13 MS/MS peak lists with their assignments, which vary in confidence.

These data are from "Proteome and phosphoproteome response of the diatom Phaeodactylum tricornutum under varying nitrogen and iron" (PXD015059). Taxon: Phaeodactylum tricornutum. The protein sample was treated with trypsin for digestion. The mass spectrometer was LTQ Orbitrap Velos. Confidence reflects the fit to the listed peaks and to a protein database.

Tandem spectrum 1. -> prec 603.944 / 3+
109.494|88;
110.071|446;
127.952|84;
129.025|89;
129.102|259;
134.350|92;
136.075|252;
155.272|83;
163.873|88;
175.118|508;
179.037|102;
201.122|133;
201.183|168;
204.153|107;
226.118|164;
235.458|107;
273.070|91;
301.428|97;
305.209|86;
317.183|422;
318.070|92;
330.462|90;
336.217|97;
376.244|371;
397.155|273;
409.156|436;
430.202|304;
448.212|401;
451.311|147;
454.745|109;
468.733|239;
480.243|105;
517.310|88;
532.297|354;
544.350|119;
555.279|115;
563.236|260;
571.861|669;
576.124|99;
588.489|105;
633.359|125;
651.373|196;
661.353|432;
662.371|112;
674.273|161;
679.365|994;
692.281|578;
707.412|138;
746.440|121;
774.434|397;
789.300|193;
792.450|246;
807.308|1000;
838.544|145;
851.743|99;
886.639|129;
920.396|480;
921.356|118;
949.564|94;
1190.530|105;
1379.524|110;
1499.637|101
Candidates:
  (itraq8)-AS(ph)SFLLDEDSGER, probability 0.75
  (itraq8)-ASS(ph)FLLDEDSGER, probability 0.25
Protein match: DNA-directed RNA polymerase RBP11-like dimerisation domain-containing protein (PTTT1_LOCUS40537, A0A8J9XAG2)
Position in protein: 7-19
Observed mass: 1808.810 Da
Matched peaks, taking the likeliest candidate: 175.118 y1; 305.209 whole tag; 376.244 b1; 430.202 y4-H2O; 448.212 y4; 532.297 b3-H3PO4; 563.236 y5; 674.273 y6-H2O; 679.365 b4-H3PO4; 692.281 y6; 789.300 y7-H2O; 792.450 b5-H3PO4; 807.308 y7; 920.396 y8

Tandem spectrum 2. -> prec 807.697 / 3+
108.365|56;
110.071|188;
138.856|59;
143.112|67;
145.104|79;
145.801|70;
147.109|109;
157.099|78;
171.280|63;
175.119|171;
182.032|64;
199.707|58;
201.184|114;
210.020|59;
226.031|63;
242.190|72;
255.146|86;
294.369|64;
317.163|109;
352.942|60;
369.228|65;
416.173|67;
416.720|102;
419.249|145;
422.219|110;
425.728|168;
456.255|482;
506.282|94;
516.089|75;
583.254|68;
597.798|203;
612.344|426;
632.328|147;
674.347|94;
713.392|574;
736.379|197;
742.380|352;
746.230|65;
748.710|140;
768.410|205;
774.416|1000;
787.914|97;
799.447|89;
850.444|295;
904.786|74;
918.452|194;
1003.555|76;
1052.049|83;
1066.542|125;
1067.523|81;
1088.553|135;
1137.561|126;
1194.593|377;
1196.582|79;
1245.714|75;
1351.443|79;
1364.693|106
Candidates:
  (itraq8)-NSGS(ph)AGTGLGAS(ph)FHTGVPSPR, probability 0.80
  (itraq8)-NSGSAGT(ph)GLGAS(ph)FHTGVPSPR, probability 0.10
  (itraq8)-NS(ph)GSAGTGLGAS(ph)FHTGVPSPR, probability 0.05
Protein match: NAD-dependent epimerase/dehydratase domain-containing protein (PTTT1_LOCUS7589, A0A8J9X3M8)
Position in protein: 122-142
Observed mass: 2420.069 Da
Matched peaks, taking the likeliest candidate: 110.071 imm(H); 175.119 y1; 255.146 y2-NH3; 416.720 y8-H2O²⁺; 419.249 b1; 425.728 y8²⁺; 456.255 y4; 506.282 b2; 597.798 y12-H3PO4²⁺; 612.344 y6; 632.328 b4-H3PO4; 713.392 y7; 850.444 y8; 918.452 b8-H3PO4; 1066.542 y10-H3PO4; 1088.553 b10-H3PO4; 1137.561 y11-H3PO4; 1194.593 y12-H3PO4; 1364.693 y14-H3PO4

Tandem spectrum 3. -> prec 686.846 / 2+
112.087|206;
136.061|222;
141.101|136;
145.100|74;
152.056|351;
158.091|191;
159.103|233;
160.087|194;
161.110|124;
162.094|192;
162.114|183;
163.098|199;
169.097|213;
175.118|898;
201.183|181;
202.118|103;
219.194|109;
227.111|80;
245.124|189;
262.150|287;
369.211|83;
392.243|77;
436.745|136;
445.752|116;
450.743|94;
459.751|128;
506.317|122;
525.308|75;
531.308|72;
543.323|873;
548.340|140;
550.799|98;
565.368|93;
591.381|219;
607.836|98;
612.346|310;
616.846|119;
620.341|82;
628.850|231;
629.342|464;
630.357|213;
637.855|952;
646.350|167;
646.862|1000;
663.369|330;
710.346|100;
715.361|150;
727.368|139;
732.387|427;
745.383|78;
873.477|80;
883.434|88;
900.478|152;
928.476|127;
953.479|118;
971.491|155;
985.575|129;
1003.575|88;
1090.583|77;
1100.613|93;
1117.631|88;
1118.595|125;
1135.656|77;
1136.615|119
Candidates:
  (itraq8)-SRDS(ph)PAISR, probability 0.99
Explained intensity: 45%
Protein match: Nuclear pore complex protein Nup153 (PHATRDRAFT_43752, B7FTC3)
Position in protein: 1973-1981
Observed mass: 1371.677 Da
Matched peaks: 112.087 imm(R-NH3); 141.101 internal PA-CO; 158.091 y1-NH3; 169.097 internal PA; 175.118 y1; 245.124 y2-NH3; 262.150 y2; 369.211 internal PAIS; 392.243 b1; 450.743 b6-H3PO4²⁺; 525.308 y5-H2O; 543.323 y5; 548.340 b2; 550.799 b8-H3PO4²⁺; 612.346 y6-H3PO4; 637.855 precursor-H3PO4²⁺; 663.369 b3; 727.368 y7-H3PO4; 732.387 b4-H3PO4; 900.478 b6-H3PO4

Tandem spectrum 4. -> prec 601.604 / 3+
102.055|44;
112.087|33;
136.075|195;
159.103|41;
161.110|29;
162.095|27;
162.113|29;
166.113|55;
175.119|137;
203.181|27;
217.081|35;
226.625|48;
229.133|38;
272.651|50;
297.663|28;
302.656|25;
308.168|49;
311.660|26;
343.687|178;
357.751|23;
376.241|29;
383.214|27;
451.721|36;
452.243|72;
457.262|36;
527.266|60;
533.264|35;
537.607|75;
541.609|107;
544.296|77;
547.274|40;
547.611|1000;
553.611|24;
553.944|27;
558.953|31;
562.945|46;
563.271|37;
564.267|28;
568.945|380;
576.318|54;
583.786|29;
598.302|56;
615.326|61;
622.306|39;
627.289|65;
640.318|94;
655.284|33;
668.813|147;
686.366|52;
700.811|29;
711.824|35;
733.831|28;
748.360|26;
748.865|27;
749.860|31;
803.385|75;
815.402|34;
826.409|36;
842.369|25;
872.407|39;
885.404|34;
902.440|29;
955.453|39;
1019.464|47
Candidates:
  (itraq8)-M(ox)STYSEAASGS(ph)RR, probability 0.85
  (itraq8)-M(ox)STYSEAAS(ph)GSRR, probability 0.10
Explained intensity: 45%
Protein match: DUF6824 domain-containing protein (PHATRDRAFT_50479, B7GE84)
Position in protein: 600-612
Observed mass: 1801.790 Da
Matched peaks, taking the likeliest candidate: 102.055 imm(E); 112.087 imm(R-NH3); 136.075 imm(Y); 166.113 y2²⁺; 175.119 y1; 217.081 internal SE; 229.133 y4-H3PO4²⁺; 272.651 y5-H3PO4²⁺; 308.168 y6-H3PO4²⁺; 343.687 y7-H3PO4²⁺; 451.721 y9-H3PO4²⁺; 452.243 b1; 457.262 y4-H3PO4; 533.264 y10-H3PO4²⁺; 544.296 y5-H3PO4; 568.945 precursor-H3PO4³⁺; 583.786 y11-H3PO4²⁺; 615.326 y6-H3PO4; 622.306 b3-H2O; 627.289 y12-H3PO4²⁺; 640.318 b3; 686.366 y7-H3PO4; 803.385 b4; 815.402 y8-H3PO4; 872.407 b5-H2O; 902.440 y9-H3PO4; 1019.464 b6

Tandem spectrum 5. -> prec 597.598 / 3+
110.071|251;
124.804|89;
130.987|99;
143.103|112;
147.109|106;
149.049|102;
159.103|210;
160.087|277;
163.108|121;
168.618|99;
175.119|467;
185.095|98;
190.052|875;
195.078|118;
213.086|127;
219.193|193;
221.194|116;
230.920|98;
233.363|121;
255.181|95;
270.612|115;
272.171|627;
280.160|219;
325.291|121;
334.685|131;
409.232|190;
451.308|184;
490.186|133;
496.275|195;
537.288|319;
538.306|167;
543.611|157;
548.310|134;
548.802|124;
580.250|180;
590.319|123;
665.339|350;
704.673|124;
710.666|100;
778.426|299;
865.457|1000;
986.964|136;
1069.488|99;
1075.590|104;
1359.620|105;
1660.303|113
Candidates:
  (ac)-M(ox)ETES(ph)PISLQQHPR, probability 0.85
  (ac)-M(ox)ET(ph)ESPISLQQHPR, probability 0.15
Explained intensity: 50%
Protein match: Uncharacterized protein (PTTT1_LOCUS47226, A0A8J9TEB4)
Position in protein: 1-14
Observed mass: 1789.772 Da
Matched peaks, taking the likeliest candidate: 110.071 imm(H); 175.119 y1; 190.052 b1; 272.171 y2; 409.232 y3; 537.288 y4; 538.306 y9²⁺; 665.339 y5; 778.426 y6; 865.457 y7; 1075.590 y9

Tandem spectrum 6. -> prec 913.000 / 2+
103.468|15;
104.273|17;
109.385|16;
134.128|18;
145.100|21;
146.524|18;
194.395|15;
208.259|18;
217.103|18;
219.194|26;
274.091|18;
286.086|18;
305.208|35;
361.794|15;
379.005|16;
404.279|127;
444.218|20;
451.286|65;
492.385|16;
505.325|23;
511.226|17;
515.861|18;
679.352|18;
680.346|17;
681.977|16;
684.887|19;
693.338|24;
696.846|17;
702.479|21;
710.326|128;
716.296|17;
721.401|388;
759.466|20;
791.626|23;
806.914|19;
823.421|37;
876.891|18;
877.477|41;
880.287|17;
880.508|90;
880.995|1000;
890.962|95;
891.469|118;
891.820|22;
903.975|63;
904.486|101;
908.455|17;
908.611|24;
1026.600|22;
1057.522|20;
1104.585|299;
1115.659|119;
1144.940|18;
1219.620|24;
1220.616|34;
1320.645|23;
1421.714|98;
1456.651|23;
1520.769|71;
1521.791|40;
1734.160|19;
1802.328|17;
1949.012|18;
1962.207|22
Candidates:
  (itraq8)-VTTDPLAIPFSM(ox)GR, probability 0.90
Explained intensity: 65%
Protein match: Phospholipid/glycerol acyltransferase domain-containing protein (PHATRDRAFT_50031, B7GCP3)
Position in protein: 255-268
Observed mass: 1823.985 Da
Matched peaks: 404.279 b1; 505.325 b2; 710.326 y6; 721.401 b4; 823.421 y7; 880.995 precursor-CH4SO²⁺; 903.975 precursor-H2O²⁺; 904.486 precursor-NH3²⁺; 1104.585 y10; 1115.659 b8; 1219.620 y11; 1220.616 y11 iso1; 1320.645 y12; 1421.714 y13

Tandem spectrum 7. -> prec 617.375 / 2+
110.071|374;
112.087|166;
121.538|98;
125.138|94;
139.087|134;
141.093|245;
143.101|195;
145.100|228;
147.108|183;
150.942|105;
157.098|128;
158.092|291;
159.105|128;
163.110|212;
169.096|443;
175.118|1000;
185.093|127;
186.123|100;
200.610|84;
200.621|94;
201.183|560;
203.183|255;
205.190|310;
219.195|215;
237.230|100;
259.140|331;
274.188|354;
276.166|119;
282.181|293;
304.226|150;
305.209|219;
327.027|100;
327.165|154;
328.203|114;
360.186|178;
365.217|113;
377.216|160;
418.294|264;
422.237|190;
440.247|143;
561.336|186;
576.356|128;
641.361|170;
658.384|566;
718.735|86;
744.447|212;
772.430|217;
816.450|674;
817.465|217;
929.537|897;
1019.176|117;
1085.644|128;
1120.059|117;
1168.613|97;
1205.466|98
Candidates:
  (itraq8)-IGTPALTTR, probability 0.99
Explained intensity: 40%
Protein match: Serine hydroxymethyltransferase (PTTT1_LOCUS44092, A0A8J9TKJ8)
Position in protein: 379-387
Observed mass: 1232.735 Da
Matched peaks: 112.087 imm(R-NH3); 158.092 y1-NH3; 175.118 y1; 259.140 y2-NH3; 276.166 y2; 282.181 internal PAL; 305.209 whole tag; 327.165 internal GTPA; 360.186 y3-NH3; 377.216 y3; 418.294 b1; 561.336 y5; 576.356 b3; 641.361 y6-NH3; 658.384 y6; 744.447 b5; 816.450 y8

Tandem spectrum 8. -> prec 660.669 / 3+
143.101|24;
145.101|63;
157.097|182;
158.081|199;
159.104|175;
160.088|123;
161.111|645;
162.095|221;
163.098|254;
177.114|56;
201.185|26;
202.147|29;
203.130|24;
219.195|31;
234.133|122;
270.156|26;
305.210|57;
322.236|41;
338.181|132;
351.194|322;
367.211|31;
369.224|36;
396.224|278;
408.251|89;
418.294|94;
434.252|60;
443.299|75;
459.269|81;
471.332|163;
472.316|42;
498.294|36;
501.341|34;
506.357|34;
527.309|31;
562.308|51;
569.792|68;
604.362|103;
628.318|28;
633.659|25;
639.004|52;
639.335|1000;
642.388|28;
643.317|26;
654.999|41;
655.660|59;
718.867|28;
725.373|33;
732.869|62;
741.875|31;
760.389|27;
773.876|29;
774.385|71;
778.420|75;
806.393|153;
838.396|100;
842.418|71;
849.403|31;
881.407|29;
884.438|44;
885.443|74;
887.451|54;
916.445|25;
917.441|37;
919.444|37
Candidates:
  (itraq8)-EQYQERPGTAM(ox)PPR, probability 0.90
Explained intensity: 28%
Protein match: WW domain-containing protein (PHATRDRAFT_40080, B7GAE9)
Position in protein: 402-415
Observed mass: 1978.985 Da
Matched peaks: 305.210 whole tag; 369.224 y3; 434.252 b1; 562.308 b2; 569.792 b6²⁺; 628.318 y11²⁺; 639.335 precursor-CH4SO³⁺; 654.999 precursor-NH3³⁺; 725.373 b3; 732.869 b10²⁺; 741.875 y13-CH4SO²⁺; 773.876 y13²⁺; 778.420 y8-CH4SO; 806.393 b11²⁺; 842.418 y8

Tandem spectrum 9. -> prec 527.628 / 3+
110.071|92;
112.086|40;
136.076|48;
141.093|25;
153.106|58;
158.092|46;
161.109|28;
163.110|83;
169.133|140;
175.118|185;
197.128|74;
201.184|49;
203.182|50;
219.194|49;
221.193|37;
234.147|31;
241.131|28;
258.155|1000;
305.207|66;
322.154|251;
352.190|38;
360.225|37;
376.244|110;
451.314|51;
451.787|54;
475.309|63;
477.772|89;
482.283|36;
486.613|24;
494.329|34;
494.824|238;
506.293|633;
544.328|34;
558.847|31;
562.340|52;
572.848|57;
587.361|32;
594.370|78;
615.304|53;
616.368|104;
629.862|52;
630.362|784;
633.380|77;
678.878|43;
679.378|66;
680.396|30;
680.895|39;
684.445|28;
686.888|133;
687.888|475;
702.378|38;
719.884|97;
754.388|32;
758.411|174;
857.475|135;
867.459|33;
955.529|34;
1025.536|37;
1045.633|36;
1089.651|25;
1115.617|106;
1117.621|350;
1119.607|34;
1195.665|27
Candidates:
  (itraq8)-AVSALRLEDM(ox)R, probability 0.99
Explained intensity: 49%
Protein match: Ribulose bisphosphate carboxylase large chain (rbcL, Q9TK52)
Position in protein: 133-143
Observed mass: 1579.862 Da
Matched peaks: 112.086 imm(R-NH3); 158.092 y1-NH3; 175.118 y1; 258.155 y2-CH4SO; 322.154 y2; 376.244 b1; 451.787 b6²⁺; 475.309 b2; 506.293 precursor-CH4SO³⁺; 544.328 b3-H2O; 562.340 b3; 572.848 b8²⁺; 615.304 y5-CH4SO; 630.362 b9²⁺; 633.380 b4; 955.529 y8-CH4SO

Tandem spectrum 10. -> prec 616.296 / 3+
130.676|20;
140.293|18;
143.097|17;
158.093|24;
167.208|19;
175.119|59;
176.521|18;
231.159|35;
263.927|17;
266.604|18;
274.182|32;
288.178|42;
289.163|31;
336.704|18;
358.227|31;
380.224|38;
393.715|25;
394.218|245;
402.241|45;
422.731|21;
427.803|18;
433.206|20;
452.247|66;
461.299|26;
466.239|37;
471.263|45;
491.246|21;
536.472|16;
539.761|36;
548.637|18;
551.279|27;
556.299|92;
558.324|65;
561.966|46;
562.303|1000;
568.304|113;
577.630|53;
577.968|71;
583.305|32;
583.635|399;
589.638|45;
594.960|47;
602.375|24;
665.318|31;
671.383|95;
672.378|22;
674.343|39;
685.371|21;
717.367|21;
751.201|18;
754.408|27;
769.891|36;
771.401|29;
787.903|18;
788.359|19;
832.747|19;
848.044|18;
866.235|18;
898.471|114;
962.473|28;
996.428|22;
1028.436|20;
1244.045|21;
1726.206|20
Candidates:
  (itraq8)-RNPDGSM(ox)SIS(ph)IGGR, probability 0.90
  (itraq8)-RNPDGSM(ox)S(ph)ISIGGR, probability 0.10
Explained intensity: 34%
Protein match: Uncharacterized protein (PHATRDRAFT_49212, B7G9U8)
Position in protein: 505-518
Observed mass: 1845.866 Da
Matched peaks, taking the likeliest candidate: 158.093 y1-NH3; 175.119 y1; 231.159 b1²⁺; 288.178 b2²⁺; 289.163 y3; 336.704 b3²⁺; 394.218 b4²⁺; 402.241 y4; 422.731 b5²⁺; 466.239 b6²⁺; 471.263 y5-H3PO4; 539.761 b7²⁺; 558.324 b2-NH3; 583.635 precursor-H3PO4³⁺; 594.960 precursor-CH4SO³⁺; 671.383 y7-H3PO4; 787.903 b13-H3PO4²⁺; 962.473 y10-H3PO4

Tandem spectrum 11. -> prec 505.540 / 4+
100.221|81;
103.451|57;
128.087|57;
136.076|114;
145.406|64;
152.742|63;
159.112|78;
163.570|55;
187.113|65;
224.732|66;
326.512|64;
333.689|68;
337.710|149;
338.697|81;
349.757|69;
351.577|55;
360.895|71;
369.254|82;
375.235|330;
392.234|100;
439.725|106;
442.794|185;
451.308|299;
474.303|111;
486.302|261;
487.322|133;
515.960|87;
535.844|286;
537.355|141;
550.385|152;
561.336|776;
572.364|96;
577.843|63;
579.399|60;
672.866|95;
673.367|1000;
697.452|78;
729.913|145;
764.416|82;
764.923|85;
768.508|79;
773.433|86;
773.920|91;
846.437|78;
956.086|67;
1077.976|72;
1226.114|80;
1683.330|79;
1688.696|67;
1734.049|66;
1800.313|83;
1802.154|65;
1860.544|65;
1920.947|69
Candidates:
  (itraq8)-K(itraq8)FSVC(cam)DISVISR, probability 0.99
Explained intensity: 51%
Protein match: Small ribosomal subunit protein bS6c (rps6, A0T0L0)
Position in protein: 35-46
Observed mass: 2018.131 Da
Matched peaks: 337.710 y6²⁺; 369.254 b1²⁺; 375.235 y3; 442.794 b2²⁺; 474.303 y4; 486.302 b3²⁺; 535.844 b4²⁺; 561.336 y5; 673.367 b6²⁺; 729.913 b7²⁺; 764.416 b8-H2O²⁺; 764.923 b8-NH3²⁺; 773.433 b8²⁺

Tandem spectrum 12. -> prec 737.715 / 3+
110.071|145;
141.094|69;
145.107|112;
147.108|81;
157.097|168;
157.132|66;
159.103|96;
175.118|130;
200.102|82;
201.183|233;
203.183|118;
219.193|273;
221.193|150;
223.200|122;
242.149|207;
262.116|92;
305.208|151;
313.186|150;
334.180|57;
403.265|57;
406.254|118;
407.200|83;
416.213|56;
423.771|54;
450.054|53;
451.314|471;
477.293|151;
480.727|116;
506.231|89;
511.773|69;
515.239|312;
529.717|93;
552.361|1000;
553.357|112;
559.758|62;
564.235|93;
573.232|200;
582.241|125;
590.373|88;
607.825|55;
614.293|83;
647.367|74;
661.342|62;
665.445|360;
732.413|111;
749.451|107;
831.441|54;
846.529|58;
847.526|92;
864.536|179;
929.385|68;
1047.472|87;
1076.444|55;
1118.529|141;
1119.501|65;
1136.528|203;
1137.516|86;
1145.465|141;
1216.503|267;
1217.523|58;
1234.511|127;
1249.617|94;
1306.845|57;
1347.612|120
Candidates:
  (itraq8)-TATS(ph)DSESAIQAITK(itraq8), probability 0.65
  (itraq8)-TAT(ph)SDSESAIQAITK(itraq8), probability 0.25
  (itraq8)-TATSDS(ph)ESAIQAITK(itraq8), probability 0.10
Protein match: Uncharacterized protein (PTTT1_LOCUS27864, A0A8J9T5F6)
Position in protein: 2-16
Observed mass: 2210.123 Da
Matched peaks, taking the likeliest candidate: 200.102 internal QA; 242.149 internal IQ; 305.208 whole tag; 313.186 internal AIQ; 406.254 b1; 423.771 y5-H2O²⁺; 451.314 y1; 477.293 b2; 552.361 y2; 647.367 b4-H3PO4; 665.445 y3; 846.529 y5-H2O; 864.536 y5; 929.385 b6-H2O; 1076.444 b7; 1136.528 b9-H3PO4; 1145.465 b8-H2O; 1216.503 b9-H2O; 1234.511 b9; 1249.617 b10-H3PO4

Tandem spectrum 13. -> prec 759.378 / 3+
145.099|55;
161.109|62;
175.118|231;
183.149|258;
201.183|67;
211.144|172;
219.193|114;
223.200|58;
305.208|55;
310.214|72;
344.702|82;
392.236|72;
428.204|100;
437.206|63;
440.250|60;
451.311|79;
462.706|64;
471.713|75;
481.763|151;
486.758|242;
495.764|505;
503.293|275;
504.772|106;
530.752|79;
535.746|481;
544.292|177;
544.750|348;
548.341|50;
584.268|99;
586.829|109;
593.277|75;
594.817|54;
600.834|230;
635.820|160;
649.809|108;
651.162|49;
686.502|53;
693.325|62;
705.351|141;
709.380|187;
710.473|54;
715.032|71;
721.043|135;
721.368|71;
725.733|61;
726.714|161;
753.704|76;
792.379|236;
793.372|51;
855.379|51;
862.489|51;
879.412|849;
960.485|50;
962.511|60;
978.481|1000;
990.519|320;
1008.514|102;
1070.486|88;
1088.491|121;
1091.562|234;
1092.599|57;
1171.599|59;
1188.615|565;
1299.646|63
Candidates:
  (itraq8)-SRS(ph)ASSQPIVSSSDSLQR, probability 0.85
  (itraq8)-SRSAS(ph)SQPIVSSSDSLQR, probability 0.10
Explained intensity: 73%
Protein match: Uncharacterized protein (PTTT1_LOCUS42018, A0A8J9SG00)
Position in protein: 89-106
Observed mass: 2275.112 Da
Matched peaks, taking the likeliest candidate: 175.118 y1; 183.149 internal PI-CO; 211.144 internal PI; 305.208 whole tag; 344.702 b4-H3PO4²⁺; 392.236 b1; 428.204 b5-H2O²⁺; 437.206 b5²⁺; 471.713 b6-H2O²⁺; 495.764 b7-H3PO4²⁺; 503.293 y4; 535.746 b7-H2O²⁺; 544.292 b8-H3PO4²⁺; 544.750 b7²⁺; 548.341 b2; 584.268 b8-H2O²⁺; 593.277 b8²⁺; 594.817 y11²⁺; 600.834 b9-H3PO4²⁺; 705.351 y6; 726.714 precursor-H3PO4³⁺; 753.704 precursor-NH3³⁺; 792.379 y7; 879.412 y8; 978.481 y9; 990.519 b7-H3PO4; 1070.486 b7-H2O; 1088.491 b7; 1091.562 y10; 1171.599 y11-NH3; 1188.615 y11; 1299.646 y12-NH3